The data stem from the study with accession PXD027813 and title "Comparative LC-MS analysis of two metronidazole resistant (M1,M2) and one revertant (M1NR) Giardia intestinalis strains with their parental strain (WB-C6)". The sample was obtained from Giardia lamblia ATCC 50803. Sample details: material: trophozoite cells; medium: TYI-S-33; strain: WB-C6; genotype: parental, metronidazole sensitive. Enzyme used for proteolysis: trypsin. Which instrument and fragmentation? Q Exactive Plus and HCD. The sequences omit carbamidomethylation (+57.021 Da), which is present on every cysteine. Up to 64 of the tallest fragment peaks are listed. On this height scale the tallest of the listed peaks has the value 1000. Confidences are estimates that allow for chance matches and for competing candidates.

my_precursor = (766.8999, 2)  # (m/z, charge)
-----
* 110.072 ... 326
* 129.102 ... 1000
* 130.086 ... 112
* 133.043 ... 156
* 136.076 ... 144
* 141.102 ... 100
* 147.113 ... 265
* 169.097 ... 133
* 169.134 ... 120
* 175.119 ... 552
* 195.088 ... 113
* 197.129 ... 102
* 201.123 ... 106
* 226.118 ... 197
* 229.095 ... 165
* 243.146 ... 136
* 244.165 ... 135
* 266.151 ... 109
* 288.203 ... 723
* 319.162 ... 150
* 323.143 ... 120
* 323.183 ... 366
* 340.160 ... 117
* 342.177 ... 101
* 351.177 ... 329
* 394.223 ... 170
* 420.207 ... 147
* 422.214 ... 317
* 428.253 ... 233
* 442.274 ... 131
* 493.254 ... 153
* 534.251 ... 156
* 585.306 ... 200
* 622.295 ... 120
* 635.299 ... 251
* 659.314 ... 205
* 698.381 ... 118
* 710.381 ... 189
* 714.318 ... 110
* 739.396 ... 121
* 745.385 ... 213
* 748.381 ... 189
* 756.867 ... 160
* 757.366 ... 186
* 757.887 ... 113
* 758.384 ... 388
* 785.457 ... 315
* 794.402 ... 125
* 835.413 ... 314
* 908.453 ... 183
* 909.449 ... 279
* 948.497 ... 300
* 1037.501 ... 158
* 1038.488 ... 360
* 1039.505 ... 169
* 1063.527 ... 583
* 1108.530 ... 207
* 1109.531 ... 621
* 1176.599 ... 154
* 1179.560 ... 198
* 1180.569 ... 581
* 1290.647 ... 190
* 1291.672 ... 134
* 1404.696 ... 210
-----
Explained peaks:
* 147.113 = y1
* 319.162 = y3
* 420.207 = y4
* 534.251 = y5
* 635.299 = y6
* 748.381 = y7
* 835.413 = y8
* 948.497 = y9
* 1063.527 = y10
* 1176.599 = y11
* 1290.647 = y12
* 1404.696 = y13
* 243.146 = b2
* 585.306 = b5
* 698.381 = b6
* 129.102 = y1-H2O
* 130.086 = y1-NH3
* 226.118 = b2-NH3
* 340.160 = b3-NH3
* 757.887 = prec-H2O^2
* 758.384 = prec-NH3^2
* 342.177 = internal NNI
Proposed sequence: KNNIDLSITNTGDK, confident, 99%
Modified residues: none
Molecular formula: C63H109N19O25
Calculated monoisotopic mass: 1531.7842 Da
Intensity explained: 36%
From protein: Bip (GL50803_0017121, A0A644F4P9)
Protein positions: 267-280
Species: Giardia intestinalis
Measured neutral mass: 1531.785 Da
Further peaks fit a co-eluting peptide: VGGHAAEYGAEALER (2+), giving y1 175.119, b4 351.177, b5 422.214, b6 493.254, b7 622.295, y7 745.385, y10 1108.530, y11 1179.560